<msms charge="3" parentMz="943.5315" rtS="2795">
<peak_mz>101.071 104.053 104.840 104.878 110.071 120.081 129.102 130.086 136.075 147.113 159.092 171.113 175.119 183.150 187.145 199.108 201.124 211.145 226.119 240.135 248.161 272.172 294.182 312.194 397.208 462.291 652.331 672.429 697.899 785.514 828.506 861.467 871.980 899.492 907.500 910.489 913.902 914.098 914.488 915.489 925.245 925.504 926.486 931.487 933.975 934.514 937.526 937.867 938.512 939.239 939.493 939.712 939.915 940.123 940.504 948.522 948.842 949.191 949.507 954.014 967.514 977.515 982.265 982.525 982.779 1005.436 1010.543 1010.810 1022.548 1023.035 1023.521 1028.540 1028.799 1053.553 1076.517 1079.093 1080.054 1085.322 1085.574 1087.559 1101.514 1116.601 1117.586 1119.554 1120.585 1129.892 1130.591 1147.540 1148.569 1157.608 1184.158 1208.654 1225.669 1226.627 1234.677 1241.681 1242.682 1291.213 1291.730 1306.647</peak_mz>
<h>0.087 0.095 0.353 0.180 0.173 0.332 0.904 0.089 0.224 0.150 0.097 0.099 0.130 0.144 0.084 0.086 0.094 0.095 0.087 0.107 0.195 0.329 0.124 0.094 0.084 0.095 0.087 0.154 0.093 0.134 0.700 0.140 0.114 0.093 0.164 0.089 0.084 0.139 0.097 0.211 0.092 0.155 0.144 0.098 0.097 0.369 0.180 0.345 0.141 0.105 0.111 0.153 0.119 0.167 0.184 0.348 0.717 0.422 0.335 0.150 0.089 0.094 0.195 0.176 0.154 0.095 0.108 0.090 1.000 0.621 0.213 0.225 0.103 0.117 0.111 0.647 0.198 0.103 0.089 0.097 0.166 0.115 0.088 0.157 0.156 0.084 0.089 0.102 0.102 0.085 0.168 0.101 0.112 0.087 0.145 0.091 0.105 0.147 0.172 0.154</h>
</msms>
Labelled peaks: immonium Q = 101.071 | y1-H2O = 129.102 | y1-NH3 = 130.086 | immonium Y = 136.075 | y1 = 147.113 | y2 = 248.161 | int. PLT-H2O = 294.182 | int. PLT = 312.194 | y4 = 462.291 | y6 = 672.429 | b13 2+ = 697.899 | y7 = 785.514 | b16 2+ = 871.980 | b17 2+ = 915.489 | precursor-H2O 3+ = 937.526 | precursor-NH3 3+ = 937.867 | b19 2+ = 1022.548 | b20 2+ = 1079.093 | b22 2+ = 1184.158 | b23-H2O 2+ = 1225.669 | b23 2+ = 1234.677 | b24 2+ = 1291.213
Candidate peptides: {"RAEVLAIVSALRDQGYSVDLPLTLTK": 0.90}
PTMs: none; Share of listed intensity explained: 30%; Cleavages seen: 9 of 25; Protein: Histidine--tRNA ligase (Amuc_1397, B2UKU8); Protein positions: 344-369; Organism: Akkermansia muciniphila; Order not shown by the fragments: R1-D13, Q14-Y16, V18-D19, P21-L22

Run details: The biological source of the sample is Akkermansia muciniphila ATCC BAA-835. Experimental condition: strain: MucT (ATCC BAA-835); material: cells; medium: basal medium; treatment: vehicle control; time: 21 h. Protease for the digest: trypsin. Peptides were fragmented with HCD and the spectra were recorded on Orbitrap Exploris 480.